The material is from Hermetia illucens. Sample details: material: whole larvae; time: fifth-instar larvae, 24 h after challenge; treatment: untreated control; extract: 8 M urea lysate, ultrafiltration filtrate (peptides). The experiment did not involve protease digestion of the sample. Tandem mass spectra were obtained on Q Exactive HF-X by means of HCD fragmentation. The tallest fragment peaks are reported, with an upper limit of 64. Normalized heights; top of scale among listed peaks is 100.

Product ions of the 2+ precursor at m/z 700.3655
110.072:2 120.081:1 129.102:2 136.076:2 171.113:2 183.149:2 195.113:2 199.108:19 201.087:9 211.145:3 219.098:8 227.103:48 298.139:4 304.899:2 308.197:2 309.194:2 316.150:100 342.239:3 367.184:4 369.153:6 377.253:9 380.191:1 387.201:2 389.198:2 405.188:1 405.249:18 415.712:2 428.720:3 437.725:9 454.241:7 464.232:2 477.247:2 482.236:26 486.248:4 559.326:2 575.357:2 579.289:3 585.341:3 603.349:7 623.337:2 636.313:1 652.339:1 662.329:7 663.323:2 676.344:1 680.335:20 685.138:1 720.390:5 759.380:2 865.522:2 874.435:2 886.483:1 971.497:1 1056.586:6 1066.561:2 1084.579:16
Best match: SGSHIPTPPPIPEA, toss-up; else SGSHLPTPPPIPEA, toss-up
The sequence fits with Ile and with Leu.
Identified fragments (top candidate):
110.072 2 Imm-H
120.081 1 unassigned
129.102 2 unassigned
136.076 2 unassigned
171.113 2 PT-CO internal
183.149 2 IP-CO internal
195.113 2 PP internal
199.108 19 PT internal
201.087 9 y2-H2O
211.145 3 IP internal
219.098 8 y2
227.103 48 PE internal
298.139 4 y3-H2O
304.899 2 unassigned
308.197 2 PPI internal
309.194 2 unassigned
316.150 100 y3
342.239 3 unassigned
367.184 4 unassigned
369.153 6 b4
377.253 9 unassigned
380.191 1 b8-H2O 2+
387.201 2 unassigned
389.198 2 b8 2+
405.188 1 unassigned
405.249 18 PPPI internal
415.712 2 unassigned
428.720 3 b9-H2O 2+
437.725 9 b9 2+
454.241 7 a5
464.232 2 unassigned
477.247 2 b10-H2O 2+
482.236 26 b5
486.248 4 b10 2+
559.326 2 unassigned
575.357 2 unassigned
579.289 3 b6
585.341 3 unassigned
603.349 7 PTPPPI internal
623.337 2 y6
636.313 1 unassigned
652.339 1 a7
662.329 7 b7-H2O
663.323 2 unassigned
676.344 1 unassigned
680.335 20 b7
685.138 1 unassigned
720.390 5 y7
759.380 2 b8-H2O
865.522 2 unassigned
874.435 2 b9
886.483 1 unassigned
971.497 1 b10
1056.586 6 a11
1066.561 2 b11-H2O
1084.579 16 b11